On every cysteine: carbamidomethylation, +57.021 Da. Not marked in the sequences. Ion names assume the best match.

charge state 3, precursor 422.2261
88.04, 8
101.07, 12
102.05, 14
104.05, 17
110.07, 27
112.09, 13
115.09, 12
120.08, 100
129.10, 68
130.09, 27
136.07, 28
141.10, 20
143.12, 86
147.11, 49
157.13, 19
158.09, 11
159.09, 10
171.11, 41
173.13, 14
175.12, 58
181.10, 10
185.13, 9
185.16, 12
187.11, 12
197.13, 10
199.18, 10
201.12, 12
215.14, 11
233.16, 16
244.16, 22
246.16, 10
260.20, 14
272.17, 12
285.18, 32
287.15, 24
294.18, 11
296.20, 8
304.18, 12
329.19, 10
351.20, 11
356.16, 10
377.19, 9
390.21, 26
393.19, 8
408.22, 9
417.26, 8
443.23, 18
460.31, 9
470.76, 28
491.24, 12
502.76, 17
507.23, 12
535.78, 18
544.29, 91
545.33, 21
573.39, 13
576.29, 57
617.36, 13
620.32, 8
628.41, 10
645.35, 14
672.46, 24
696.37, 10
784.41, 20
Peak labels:
mz,ion
120.08,immonium F
544.29,y9-CH4SO 2+
175.12,y1
576.29,y9 2+
470.76,y8-CH4SO 2+
784.41,y7-CH4SO
443.23,y4-CH4SO
502.76,y8 2+
104.05,immonium M
233.16,a2
645.35,b5
617.36,a5
112.09,immonium R-NH3
507.23,y4
158.09,y1-NH3
246.16,y2
329.19,y3-CH4SO
393.19,y3
417.26,b3
620.32,y5
Match: LFRPMLNM(ox)AR (0.99)
Calculated monoisotopic mass: 1263.6580 Da
Error: -1.2 ppm
Intensity explained: 39%
Cleavages seen: 8 of 9
Protein's organism: Sparus aurata
Observed mass: 1263.656 Da

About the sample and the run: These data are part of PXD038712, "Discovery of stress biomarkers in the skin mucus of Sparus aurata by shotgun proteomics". Biological source: Sparus aurata. The sample: material: skin mucus; treatment: hypoxia. Proteolytic enzyme: trypsin. The experiment used Q Exactive as its mass spectrometer.